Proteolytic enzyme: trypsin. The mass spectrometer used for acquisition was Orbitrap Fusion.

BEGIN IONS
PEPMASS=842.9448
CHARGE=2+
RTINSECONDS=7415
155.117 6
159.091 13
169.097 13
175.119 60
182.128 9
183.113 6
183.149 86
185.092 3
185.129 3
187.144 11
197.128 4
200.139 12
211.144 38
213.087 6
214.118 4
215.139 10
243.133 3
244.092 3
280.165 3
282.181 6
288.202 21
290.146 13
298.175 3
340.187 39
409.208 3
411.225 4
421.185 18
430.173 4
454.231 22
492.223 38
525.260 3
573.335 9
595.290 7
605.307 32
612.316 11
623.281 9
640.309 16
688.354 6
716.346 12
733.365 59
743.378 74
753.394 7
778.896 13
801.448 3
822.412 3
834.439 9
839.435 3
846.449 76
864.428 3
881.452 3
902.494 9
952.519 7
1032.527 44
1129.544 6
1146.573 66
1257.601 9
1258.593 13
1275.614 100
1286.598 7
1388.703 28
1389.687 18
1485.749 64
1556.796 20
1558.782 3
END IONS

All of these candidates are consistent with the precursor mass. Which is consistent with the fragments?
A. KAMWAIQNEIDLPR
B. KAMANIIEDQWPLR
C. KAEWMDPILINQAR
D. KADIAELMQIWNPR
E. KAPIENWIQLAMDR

KAPIENWIQLAMDR, labeled E. b and y ions matched: 6 for A, 7 for B, 6 for C, 6 for D and 18 for E.

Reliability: 99%
Matched peaks:
175.119 → y1
290.146 → y2
421.185 → y3
492.223 → y4
605.307 → y5
733.365 → y6
846.449 → y7
1032.527 → y8
1146.573 → y9
1275.614 → y10
1388.703 → y11
1485.749 → y12
743.378 → y12^2+
1556.796 → y13
778.896 → y13^2+
200.139 → b2
839.435 → b7
952.519 → b8
716.346 → y6-NH3
1129.544 → y9-NH3
1257.601 → y10-H2O
1258.593 → y10-NH3
182.128 → b2-H2O
183.113 → b2-NH3
280.165 → b3-NH3
822.412 → b7-NH3
834.439 → prec-NH3^2+
169.097 → AP internal
183.149 → PI-CO internal
185.129 → LA internal
211.144 → PI internal
215.139 → IE-CO internal
243.133 → IE internal
244.092 → EN internal
282.181 → API internal
340.187 → PIE internal
411.225 → APIE internal
430.173 → ENW internal
454.231 → PIEN internal
640.309 → PIENW internal
753.394 → PIENWI internal
159.091 → imm W